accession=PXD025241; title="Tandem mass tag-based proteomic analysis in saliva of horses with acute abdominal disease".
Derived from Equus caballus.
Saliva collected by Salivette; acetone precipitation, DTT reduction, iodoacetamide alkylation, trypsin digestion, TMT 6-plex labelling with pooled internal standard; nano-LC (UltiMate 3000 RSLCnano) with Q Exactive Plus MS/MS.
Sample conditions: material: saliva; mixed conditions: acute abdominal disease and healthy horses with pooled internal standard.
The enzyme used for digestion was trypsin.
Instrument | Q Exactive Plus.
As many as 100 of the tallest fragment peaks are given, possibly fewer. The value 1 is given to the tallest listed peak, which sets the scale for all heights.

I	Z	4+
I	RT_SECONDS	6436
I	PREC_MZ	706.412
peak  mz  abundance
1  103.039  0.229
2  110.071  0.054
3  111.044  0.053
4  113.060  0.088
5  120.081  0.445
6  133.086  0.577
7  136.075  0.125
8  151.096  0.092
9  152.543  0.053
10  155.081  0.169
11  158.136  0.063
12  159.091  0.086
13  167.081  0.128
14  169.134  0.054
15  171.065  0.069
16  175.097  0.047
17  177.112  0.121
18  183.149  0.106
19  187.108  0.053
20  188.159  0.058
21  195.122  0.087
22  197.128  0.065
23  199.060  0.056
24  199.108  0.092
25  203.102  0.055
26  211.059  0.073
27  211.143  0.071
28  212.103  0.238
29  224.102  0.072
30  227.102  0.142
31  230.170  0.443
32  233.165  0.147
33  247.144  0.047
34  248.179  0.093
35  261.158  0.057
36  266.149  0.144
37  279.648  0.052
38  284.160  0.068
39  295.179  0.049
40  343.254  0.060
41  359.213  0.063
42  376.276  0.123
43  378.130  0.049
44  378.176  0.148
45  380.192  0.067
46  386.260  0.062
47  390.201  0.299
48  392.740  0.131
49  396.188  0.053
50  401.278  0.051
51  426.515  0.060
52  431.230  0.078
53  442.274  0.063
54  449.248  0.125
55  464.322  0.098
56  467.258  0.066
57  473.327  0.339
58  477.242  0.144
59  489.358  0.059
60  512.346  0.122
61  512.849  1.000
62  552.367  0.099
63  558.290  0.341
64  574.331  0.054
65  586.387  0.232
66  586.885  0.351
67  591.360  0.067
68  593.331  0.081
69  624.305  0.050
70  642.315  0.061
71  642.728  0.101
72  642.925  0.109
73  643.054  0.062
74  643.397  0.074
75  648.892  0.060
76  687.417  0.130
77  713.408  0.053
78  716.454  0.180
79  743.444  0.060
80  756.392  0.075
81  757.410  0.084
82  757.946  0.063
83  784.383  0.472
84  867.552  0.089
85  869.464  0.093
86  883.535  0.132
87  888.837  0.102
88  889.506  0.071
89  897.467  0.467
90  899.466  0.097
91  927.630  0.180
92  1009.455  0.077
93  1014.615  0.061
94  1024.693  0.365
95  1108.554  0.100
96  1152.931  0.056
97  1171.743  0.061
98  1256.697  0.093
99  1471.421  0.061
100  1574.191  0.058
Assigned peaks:
  120.081 imm(F)
  212.103 PGG internal
  230.170 tag ion
  266.149 PAP internal
  284.160 PSV internal
  376.276 y1
  390.201 b1
  396.188 PGGPS internal
  431.230 PSVF internal
  464.322 y4²⁺
  473.327 y2
  512.849 y5²⁺
  552.367 PPK(tmt) internal
  558.290 b3
  586.387 y6²⁺
  591.360 y12³⁺
  642.728 y14³⁺
  642.925 y7²⁺
  716.454 y8²⁺
  756.392 a5
  784.383 b5
  897.467 b6
  927.630 y4
  1024.693 y5
  1108.554 b9
  1171.743 y6
Putative IDs:
* (tmt)-C(cam)PAPELPGGPSVFIFPPK(tmt)PK(tmt) - 0.99
Mods: a TMT 6/10/11-plex tag on the N-terminus, carbamidomethylation on C1, a TMT 6/10/11-plex tag on K18 and a TMT 6/10/11-plex tag on K20
Theoretical neutral mass: 2821.6173 Da
Backbone bonds with an ion: 13 of 19
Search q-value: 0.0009
Protein match: Immunoglobulin heavy constant mu (IGHM, H9GZQ9)
Protein positions: 236-255
Species: Equus caballus
Measured neutral mass: 2821.619 Da